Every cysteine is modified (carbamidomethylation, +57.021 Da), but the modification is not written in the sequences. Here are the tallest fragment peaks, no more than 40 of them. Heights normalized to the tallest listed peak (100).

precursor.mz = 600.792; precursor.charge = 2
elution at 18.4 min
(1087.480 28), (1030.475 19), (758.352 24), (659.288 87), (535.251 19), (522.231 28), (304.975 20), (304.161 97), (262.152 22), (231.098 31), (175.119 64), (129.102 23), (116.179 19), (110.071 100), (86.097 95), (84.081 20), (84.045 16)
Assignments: 175.119: y1, 304.161: y2, 522.231: y3, 659.288: y4, 758.352: y5, 1030.475: y8, 1087.480: y9, 535.251: y9-H2O^2, 84.045: immonium E-H2O, 86.097: immonium L/I, 110.071: immonium H
Hits:
1) IGSGQVHW(+31.99)ER, 90%
Mods: dioxidation on W8
Calculated monoisotopic mass: 1199.5683 Da
Intensity explained: 81%
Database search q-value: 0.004
Neutral mass: 1199.569 Da
Order not shown by the fragments: S3-Q5

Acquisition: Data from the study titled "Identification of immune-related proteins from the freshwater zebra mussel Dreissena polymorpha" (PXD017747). The specimen is from Dreissena polymorpha. Protease used: trypsin. Acquisition was done on Q Exactive HF.